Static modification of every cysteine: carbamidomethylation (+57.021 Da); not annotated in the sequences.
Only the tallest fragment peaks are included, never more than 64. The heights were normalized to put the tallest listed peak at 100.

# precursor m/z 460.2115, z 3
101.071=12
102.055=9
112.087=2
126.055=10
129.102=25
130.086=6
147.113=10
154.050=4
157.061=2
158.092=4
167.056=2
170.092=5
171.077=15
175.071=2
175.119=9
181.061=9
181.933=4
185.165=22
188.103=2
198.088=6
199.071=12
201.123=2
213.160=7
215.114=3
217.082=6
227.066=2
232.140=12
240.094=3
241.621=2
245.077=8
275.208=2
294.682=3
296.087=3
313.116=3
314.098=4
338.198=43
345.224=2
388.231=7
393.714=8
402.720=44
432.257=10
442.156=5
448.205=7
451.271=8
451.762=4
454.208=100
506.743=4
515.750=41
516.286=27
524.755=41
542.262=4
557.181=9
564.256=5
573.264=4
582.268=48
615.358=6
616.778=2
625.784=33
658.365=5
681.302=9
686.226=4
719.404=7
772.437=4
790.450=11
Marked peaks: 101.071 (a1); 102.055 (immonium E); 112.087 (immonium R-NH3); 158.092 (y1-NH3); 175.119 (y1); 188.103 (a2); 198.088 (b2-H2O); 199.071 (b2-NH3); 201.123 (int(SI)); 215.114 (y2-NH3); 217.082 (int(ES)); 227.066 (int(DE-H2O)); 232.140 (y2); 245.077 (int(DE)); 294.682 (y5^2+); 313.116 (b3-H2O); 314.098 (b3-NH3); 338.198 (y6^2+); 345.224 (y3); 393.714 (y7-H2O^2+); 402.720 (y7^2+); 432.257 (y4); 442.156 (b4-H2O); 454.208 (p-H2O^3+); 515.750 (y9-H2O^2+); 524.755 (y9^2+); 557.181 (b5-H2O); 573.264 (y10-H2O^2+); 582.268 (y10^2+); 616.778 (y11-H2O^2+); 625.784 (y11^2+); 658.365 (y6-NH3); 686.226 (b6-H2O)
Peptide candidates:
1) QSDEDESRSIGR (prob. 99%)
Chemical formula: C52H87N19O25; Monoisotopic mass: 1377.6120 Da; Precursor mass error: +0.4 ppm; Bonds covered: 10 of 11; Protein's organism: Pseudomonas aeruginosa; Measured neutral mass: 1377.613 Da; Residues whose order the peaks leave open: E4-D5

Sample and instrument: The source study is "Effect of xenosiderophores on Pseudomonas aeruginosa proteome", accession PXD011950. The specimen is from Pseudomonas aeruginosa PAO1. Experimental condition: strain: PAO1; material: cell lysate; medium: iron-starvation medium. The proteins had been digested by trypsin. Measurements were performed with Q Exactive as the instrument.